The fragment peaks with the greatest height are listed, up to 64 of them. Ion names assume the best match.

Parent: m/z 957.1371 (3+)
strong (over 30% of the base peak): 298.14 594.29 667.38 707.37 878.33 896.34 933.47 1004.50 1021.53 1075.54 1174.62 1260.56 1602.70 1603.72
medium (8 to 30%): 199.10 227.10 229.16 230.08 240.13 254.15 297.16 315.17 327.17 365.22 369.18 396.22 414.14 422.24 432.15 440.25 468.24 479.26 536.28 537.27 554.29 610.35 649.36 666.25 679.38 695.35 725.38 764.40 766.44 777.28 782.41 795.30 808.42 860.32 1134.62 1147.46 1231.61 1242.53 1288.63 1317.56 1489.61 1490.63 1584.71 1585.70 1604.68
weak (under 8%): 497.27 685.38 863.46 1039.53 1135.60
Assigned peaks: y2 +LP (229.16), b5 (432.15), b7 +SF (666.25), b8 +E (795.30), b9 +T (896.34), b12 +PPG (1147.46), b13 +I (1260.56), b14 +G (1317.56), b16 +GD (1489.61), b17 +L (1602.70), b5-H2O (414.14), b8-H2O (777.28), b9-H2O (878.33), b13-H2O (1242.53), b17-H2O (1584.71), GGD internal (230.08), PEA internal (298.14), GGLS internal (315.17), PPGI internal (365.22), PEAA internal (369.18), PPGIG internal (422.24), PEAAV internal (468.24), PPGIGG internal (479.26), b17-H2O+i (1585.70)
Candidate: GGMGESFETPPGIGGDLPEAAVGGLSVGTLP (confidence 90%)
PTMs: none
Molecular formula: C125H197N31O44S
Calculated mass: 2868.3851 Da
Intensity explained: 40%
Cleavages seen: 10 of 30
Protein's organism: Sordaria macrospora
Neutral mass: 2868.389 Da

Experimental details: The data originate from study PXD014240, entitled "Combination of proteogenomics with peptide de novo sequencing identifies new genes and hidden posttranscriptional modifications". Biological source: Sordaria macrospora. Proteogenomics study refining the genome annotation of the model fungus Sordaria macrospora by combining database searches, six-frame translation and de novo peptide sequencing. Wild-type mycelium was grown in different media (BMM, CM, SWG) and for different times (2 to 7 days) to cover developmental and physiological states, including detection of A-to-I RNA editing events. Sample details: strain: R19027 (wild type); genotype: wild type; genome: PRJNA391581; material: mycelium; time: 7 days; medium: BMM liquid medium; method: trypsin digestion, pH 8. Protein digestion was performed with trypsin.